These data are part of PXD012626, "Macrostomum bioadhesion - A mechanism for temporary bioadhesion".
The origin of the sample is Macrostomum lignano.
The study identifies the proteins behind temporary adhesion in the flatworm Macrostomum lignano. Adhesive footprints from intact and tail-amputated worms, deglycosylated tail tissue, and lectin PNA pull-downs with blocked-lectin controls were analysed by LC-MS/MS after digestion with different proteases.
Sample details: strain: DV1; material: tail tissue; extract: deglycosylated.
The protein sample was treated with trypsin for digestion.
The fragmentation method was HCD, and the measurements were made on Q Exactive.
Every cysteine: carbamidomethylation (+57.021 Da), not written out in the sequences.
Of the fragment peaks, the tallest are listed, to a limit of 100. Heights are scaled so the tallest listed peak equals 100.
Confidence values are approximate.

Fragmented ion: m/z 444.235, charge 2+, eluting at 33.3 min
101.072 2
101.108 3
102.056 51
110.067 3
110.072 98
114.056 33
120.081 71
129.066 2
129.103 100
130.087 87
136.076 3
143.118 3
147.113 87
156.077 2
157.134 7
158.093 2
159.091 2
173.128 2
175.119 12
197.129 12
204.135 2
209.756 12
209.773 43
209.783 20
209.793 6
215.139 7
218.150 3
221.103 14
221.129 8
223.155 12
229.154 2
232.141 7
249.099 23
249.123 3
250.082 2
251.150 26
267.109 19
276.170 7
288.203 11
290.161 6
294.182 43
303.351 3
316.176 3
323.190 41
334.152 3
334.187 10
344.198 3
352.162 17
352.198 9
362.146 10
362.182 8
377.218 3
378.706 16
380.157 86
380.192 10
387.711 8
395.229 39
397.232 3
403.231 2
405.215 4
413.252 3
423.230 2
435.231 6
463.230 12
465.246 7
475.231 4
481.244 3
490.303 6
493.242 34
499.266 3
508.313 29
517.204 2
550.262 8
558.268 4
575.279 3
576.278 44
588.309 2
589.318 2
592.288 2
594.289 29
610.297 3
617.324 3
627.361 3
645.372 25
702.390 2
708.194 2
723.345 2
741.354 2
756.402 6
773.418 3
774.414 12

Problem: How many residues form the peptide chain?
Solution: Residue count: 7.

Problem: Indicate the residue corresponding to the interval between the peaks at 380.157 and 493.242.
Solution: A residue mass of 113.084, that of leucine or isoleucine (L/I), matches the observed gap of 113.085.

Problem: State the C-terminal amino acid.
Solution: K, lysine.

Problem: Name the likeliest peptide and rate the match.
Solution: {"[Acetyl]-AEHLTFK": 0.99}

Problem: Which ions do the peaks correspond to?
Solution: [(101.108, "imm. K"), (102.056, "imm. E"), (110.072, "imm. H"), (114.056, "b1"), (120.081, "imm. F"), (129.103, "y1-18"), (130.087, "y1-17"), (147.113, "y1"), (197.129, "int(LT-18)"), (215.139, "int(LT)"), (221.129, "int(TF-28)"), (223.155, "int(HL-28)"), (249.099, "int(EH-18)"), (249.123, "int(TF)"), (251.150, "int(HL)"), (267.109, "int(EH)"), (276.170, "y2-18"), (294.182, "y2"), (323.190, "y5^2+"), (334.187, "int(HLT-18)"), (352.162, "a3"), (352.198, "int(HLT)"), (362.146, "b3-18"), (362.182, "int(EHL-18)"), (377.218, "y3-18"), (378.706, "y6-18^2+"), (380.157, "b3"), (380.192, "int(EHL)"), (387.711, "y6^2+"), (395.229, "y3"), (435.231, "precursor-18^2+"), (465.246, "a4"), (475.231, "b4-18"), (481.244, "int(EHLT)"), (490.303, "y4-18"), (493.242, "b4"), (499.266, "int(HLTF)"), (508.313, "y4"), (576.278, "b5-18"), (594.289, "b5"), (627.361, "y5-18"), (645.372, "y5"), (723.345, "b6-18"), (741.354, "b6"), (756.402, "y6-18"), (774.414, "y6")]

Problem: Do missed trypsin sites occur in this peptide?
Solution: Zero.

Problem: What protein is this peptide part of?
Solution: Small ribosomal subunit protein RACK1 (A0A1I8G4W9), residues 2 to 8.